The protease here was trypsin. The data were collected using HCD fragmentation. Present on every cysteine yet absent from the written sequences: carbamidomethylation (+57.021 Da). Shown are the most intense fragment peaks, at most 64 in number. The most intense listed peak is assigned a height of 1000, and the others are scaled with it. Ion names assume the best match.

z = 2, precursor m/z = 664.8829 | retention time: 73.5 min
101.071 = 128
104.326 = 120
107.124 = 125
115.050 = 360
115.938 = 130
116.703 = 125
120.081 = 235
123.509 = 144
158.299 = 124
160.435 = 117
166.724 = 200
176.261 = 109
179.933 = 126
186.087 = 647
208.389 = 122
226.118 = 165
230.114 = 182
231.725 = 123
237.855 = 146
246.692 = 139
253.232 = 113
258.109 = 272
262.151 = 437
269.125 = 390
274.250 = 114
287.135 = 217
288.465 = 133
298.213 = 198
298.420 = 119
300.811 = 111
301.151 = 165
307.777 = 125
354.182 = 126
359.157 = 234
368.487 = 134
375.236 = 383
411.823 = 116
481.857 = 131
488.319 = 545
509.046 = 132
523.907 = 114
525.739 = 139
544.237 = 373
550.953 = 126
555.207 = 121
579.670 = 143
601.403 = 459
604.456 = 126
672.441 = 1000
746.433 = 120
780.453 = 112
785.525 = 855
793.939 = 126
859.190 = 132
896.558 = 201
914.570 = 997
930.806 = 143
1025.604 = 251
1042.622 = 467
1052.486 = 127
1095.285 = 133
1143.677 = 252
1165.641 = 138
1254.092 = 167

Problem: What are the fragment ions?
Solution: 672.441 = y6; 914.570 = y8; 785.525 = y7; 186.087 = b2; 488.319 = y4; 1042.622 = y9; 601.403 = y5; 262.151 = y2; 269.125 = b3-H2O; 375.236 = y3; 544.237 = b5; 115.050 = b1; 258.109 = int. QE; 1143.677 = y10; 1025.604 = y9-NH3; 359.157 = int. TQE; 287.135 = b3; 896.558 = y8-H2O; 298.213 = int. LAL; 230.114 = int. TQ; 301.151 = int. ATQ; 101.071 = Imm-Q

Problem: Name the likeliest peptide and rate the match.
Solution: (+43.01)-AATQELALLISR
Estimated probability: 0.99
Runners-up: none

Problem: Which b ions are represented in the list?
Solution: b1, b2, b3 and b5.